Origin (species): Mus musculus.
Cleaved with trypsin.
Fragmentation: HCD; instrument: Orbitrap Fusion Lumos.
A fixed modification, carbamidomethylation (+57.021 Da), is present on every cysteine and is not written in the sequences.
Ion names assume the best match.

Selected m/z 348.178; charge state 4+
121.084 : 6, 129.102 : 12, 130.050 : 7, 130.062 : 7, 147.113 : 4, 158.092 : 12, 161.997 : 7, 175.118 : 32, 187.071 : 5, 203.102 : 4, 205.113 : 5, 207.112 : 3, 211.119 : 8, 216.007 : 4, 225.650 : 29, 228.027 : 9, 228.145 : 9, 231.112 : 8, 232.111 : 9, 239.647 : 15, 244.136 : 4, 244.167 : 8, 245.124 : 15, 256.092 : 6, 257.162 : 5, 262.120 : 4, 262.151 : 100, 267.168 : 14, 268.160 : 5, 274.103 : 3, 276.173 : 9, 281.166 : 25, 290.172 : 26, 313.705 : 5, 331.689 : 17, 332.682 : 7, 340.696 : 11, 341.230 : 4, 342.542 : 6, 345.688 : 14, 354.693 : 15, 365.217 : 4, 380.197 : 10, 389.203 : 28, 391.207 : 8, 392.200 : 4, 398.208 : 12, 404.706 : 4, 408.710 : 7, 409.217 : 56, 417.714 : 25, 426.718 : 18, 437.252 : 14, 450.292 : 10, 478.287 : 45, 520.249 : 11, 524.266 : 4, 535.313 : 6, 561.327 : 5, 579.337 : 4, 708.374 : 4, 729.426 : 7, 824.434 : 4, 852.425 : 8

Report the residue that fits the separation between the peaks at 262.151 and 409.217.
A gap of 147.066 fits phenylalanine (F), residue mass 147.068.

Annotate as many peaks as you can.
175.118 is y1 +R | 262.151 is y2 +S | 409.217 is y3 +F | 205.113 is y3(2+) | 228.145 is b2 +AR | 341.230 is b3 +L | 478.287 is b4 +H | 239.647 is b4(2+) | 579.337 is b5 +T | 290.172 is b5(2+) | 708.374 is b6 +E | 354.693 is b6(2+) | 398.208 is b7(2+) +S | 852.425 is b8 +G | 426.718 is b8(2+) | 158.092 is y1-17 | 244.136 is y2-18 | 245.124 is y2-17 | 391.207 is y3-18 | 520.249 is y4-18 | 211.119 is b2-17 | 561.327 is b5-18 | 281.166 is b5-18(2+) | 345.688 is b6-18(2+) | 389.203 is b7-18(2+) | 417.714 is b8-18(2+) | 450.292 is a4 | 824.434 is a8 | 187.071 is internal-GE | 256.092 is internal-ESG-18 | 274.103 is internal-ESG

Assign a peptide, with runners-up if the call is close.
ARLHTESGEFSR
Confidence: secure, 99%
Could also be: none

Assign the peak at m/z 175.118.
The ion y1 accounts for m/z 175.118: the last residue (R), charge 1+.

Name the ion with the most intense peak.
The m/z 262.151 peak is y2, meaning the last 2 residues (SR), charge 1+.